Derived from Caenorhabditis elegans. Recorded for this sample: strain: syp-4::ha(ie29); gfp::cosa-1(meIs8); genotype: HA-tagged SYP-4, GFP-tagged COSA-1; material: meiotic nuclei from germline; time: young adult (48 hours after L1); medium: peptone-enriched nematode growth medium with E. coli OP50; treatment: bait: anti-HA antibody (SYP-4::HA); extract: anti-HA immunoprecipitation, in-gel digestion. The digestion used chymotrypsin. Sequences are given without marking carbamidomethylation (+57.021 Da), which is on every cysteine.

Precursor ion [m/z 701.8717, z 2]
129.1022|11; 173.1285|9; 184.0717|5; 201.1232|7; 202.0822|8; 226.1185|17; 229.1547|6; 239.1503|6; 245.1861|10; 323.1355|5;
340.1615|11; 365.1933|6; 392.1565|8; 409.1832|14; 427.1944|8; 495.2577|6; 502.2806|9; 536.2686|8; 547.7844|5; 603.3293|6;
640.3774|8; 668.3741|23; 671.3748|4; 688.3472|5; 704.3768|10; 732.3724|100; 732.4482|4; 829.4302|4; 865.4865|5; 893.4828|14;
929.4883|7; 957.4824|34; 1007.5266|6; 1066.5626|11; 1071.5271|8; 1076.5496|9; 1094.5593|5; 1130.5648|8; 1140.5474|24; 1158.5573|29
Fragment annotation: y2 +LL at 245.1861; y6 at 671.3748; b4 at 502.2806; b5 +T at 603.3293; b6 +E at 732.3724; b7 +P at 829.4302; b8 +Q at 957.4824; b9 +N at 1071.5271; b9++ at 536.2686; b10 +S at 1158.5573; b2-NH3 at 239.1503; b6-CH4SO at 668.3741; b8-CH4SO at 893.4828; b9-CH4SO at 1007.5266; b10-CH4SO at 1094.5593; b10-H2O at 1140.5474; a6 at 704.3768; a8 at 929.4883; a10 at 1130.5648; SL-CO internal at 173.1285; NS-H2O internal at 184.0717; SL internal at 201.1232; NS internal at 202.0822; PQ internal at 226.1185; PQN internal at 340.1615; PQNS internal at 427.1944
Possible sequences:
1. VRVM[Oxidation]TEPQNSLL - confident, 99%
Elemental formula: C59H103N17O20S | Calculated monoisotopic mass: 1401.7286 Da | Explained intensity: 79% | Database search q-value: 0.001 | Source protein: ATP-dependent Clp protease ATP-binding subunit clpX-like, mitochondrial (CELE_D2030.2, P90788) | Residues: 477-488 | Taxon: Caenorhabditis elegans